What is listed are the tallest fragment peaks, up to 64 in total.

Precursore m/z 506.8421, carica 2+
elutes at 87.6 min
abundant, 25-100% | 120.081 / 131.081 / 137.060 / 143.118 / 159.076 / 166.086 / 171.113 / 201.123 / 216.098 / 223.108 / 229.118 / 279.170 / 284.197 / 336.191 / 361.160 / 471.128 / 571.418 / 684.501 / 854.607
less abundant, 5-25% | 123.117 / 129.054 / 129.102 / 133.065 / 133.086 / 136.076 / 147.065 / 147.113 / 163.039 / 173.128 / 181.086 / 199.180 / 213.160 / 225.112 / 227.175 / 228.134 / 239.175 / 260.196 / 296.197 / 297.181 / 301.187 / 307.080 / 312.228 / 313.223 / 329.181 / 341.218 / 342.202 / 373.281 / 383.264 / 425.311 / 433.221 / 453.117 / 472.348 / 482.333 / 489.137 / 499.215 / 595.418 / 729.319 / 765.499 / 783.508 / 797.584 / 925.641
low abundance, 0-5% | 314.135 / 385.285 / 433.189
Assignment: SAGLLVVILK
Estimated confidence: very strong
Not ruled out: none in contention
Modifications: none; Formula: C48H89N11O12; Calculated mass: 1011.6692 Da; Mass error: +0.4 ppm; Intensity explained: 36%; Bond coverage: 9 of 9; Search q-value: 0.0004; Neutral mass: 1011.670 Da; Order not fixed by the main ion series: none
Annotation: {"y1": 147.113, "y2": 260.196, "y3": 373.281, "y4": 472.348, "y5": 571.418, "y6": 684.501, "y7": 797.584, "y8": 854.607, "y9": 925.641, "b2": 159.076, "b3": 216.098, "b4": 329.181, "y1-18": 129.102, "a2": 131.081, "a4": 301.187, "int. GLL": 284.197, "int. LVV": 312.228, "int. GLLV": 383.264, "int. LLVV": 425.311}

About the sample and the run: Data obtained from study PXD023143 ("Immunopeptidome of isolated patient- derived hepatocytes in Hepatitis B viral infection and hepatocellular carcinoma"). The sample was sourced from Homo sapiens. Sample details: extract: HLA-I bound peptides (immunoprecipitation). No protease step here; the peptides were measured undigested. The measurements used Orbitrap Fusion Lumos as the mass spectrometer and HCD for fragmentation.